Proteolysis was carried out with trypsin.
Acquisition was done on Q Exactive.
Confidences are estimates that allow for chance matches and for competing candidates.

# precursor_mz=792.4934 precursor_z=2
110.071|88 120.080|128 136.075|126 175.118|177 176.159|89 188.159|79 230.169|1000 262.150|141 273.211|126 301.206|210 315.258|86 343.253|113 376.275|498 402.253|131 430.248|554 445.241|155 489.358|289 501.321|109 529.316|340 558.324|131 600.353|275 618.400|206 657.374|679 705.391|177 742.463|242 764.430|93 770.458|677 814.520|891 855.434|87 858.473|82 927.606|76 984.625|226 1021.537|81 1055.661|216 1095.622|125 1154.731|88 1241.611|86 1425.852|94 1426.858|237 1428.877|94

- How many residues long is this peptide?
  11 residues long.

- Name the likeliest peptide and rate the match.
  [+229.1629]-AEVAGLPVELK[+229.1629] [99%]

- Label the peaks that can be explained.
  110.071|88[?] 120.080|128[?] 136.075|126[?] 175.118|177[?] 176.159|89[?] 188.159|79[?] 230.169|1000[cleaved tag] 262.150|141[?] 273.211|126[a1] 301.206|210[b1] 315.258|86[?] 343.253|113[?] 376.275|498[y1] 402.253|131[a2] 430.248|554[b2] 445.241|155[?] 489.358|289[y2] 501.321|109[a3] 529.316|340[b3] 558.324|131[?] 600.353|275[b4] 618.400|206[y3] 657.374|679[b5] 705.391|177[?] 742.463|242[a6] 764.430|93[?] 770.458|677[b6] 814.520|891[y5] 855.434|87[?] 858.473|82[?] 927.606|76[y6] 984.625|226[y7] 1021.537|81[?] 1055.661|216[y8] 1095.622|125[b9] 1154.731|88[y9] 1241.611|86[?] 1425.852|94[?] 1426.858|237[?] 1428.877|94[?]

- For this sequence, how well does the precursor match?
  m/z (calc) = 792.4923; error = +1.4 ppm.

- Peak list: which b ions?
  b1, b2, b3, b4, b5, b6 and b9.